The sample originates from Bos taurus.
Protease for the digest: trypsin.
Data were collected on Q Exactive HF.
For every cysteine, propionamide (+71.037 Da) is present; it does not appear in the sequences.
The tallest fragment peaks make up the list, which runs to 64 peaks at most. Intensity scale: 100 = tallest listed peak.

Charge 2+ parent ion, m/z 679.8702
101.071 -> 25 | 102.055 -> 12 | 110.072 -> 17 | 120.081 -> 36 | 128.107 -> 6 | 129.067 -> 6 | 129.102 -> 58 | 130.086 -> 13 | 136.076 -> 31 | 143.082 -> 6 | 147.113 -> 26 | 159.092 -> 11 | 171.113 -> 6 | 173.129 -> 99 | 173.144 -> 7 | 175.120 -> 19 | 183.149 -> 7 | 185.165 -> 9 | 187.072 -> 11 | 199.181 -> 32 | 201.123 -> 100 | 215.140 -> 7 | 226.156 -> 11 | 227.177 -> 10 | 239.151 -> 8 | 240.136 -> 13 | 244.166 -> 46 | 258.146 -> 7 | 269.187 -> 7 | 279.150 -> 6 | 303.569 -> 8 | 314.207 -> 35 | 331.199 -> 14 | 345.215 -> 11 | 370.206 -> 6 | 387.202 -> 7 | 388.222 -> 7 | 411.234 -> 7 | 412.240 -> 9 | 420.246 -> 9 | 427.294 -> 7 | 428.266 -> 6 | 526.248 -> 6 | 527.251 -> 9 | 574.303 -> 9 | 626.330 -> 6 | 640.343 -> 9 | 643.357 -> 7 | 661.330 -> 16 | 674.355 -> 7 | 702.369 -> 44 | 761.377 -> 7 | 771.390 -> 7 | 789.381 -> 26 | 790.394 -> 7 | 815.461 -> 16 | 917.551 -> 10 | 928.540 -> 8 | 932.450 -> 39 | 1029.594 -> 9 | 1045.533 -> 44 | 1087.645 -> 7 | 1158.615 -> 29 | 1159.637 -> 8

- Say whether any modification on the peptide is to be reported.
  Yes. What should be reported: methylation on E5.

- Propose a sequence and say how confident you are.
  TVIIE[+14.0157]QSWGSPK (prob. 90%)

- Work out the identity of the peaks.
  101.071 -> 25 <imm. Q> | 102.055 -> 12 <?> | 110.072 -> 17 <?> | 120.081 -> 36 <?> | 128.107 -> 6 <?> | 129.067 -> 6 <?> | 129.102 -> 58 <y(1)-18> | 130.086 -> 13 <y(1)-17> | 136.076 -> 31 <?> | 143.082 -> 6 <?> | 147.113 -> 26 <y(1)> | 159.092 -> 11 <imm. W> | 171.113 -> 6 <?> | 173.129 -> 99 <a(2)> | 173.144 -> 7 <?> | 175.120 -> 19 <?> | 183.149 -> 7 <?> | 185.165 -> 9 <?> | 187.072 -> 11 <?> | 199.181 -> 32 <int. II-28> | 201.123 -> 100 <b(2)> | 215.140 -> 7 <?> | 226.156 -> 11 <y(2)-18> | 227.177 -> 10 <int. II> | 239.151 -> 8 <?> | 240.136 -> 13 <?> | 244.166 -> 46 <y(2)> | 258.146 -> 7 <?> | 269.187 -> 7 <?> | 279.150 -> 6 <?> | 303.569 -> 8 <?> | 314.207 -> 35 <b(3)> | 331.199 -> 14 <y(3)> | 345.215 -> 11 <?> | 370.206 -> 6 <y(4)-18> | 387.202 -> 7 <?> | 388.222 -> 7 <y(4)> | 411.234 -> 7 <?> | 412.240 -> 9 <?> | 420.246 -> 9 <?> | 427.294 -> 7 <b(4)> | 428.266 -> 6 <?> | 526.248 -> 6 <?> | 527.251 -> 9 <?> | 574.303 -> 9 <y(5)> | 626.330 -> 6 <?> | 640.343 -> 9 <?> | 643.357 -> 7 <?> | 661.330 -> 16 <y(6)> | 674.355 -> 7 <?> | 702.369 -> 44 <?> | 761.377 -> 7 <?> | 771.390 -> 7 <?> | 789.381 -> 26 <y(7)> | 790.394 -> 7 <?> | 815.461 -> 16 <?> | 917.551 -> 10 <?> | 928.540 -> 8 <?> | 932.450 -> 39 <y(8)> | 1029.594 -> 9 <?> | 1045.533 -> 44 <y(9)> | 1087.645 -> 7 <?> | 1158.615 -> 29 <y(10)> | 1159.637 -> 8 <?>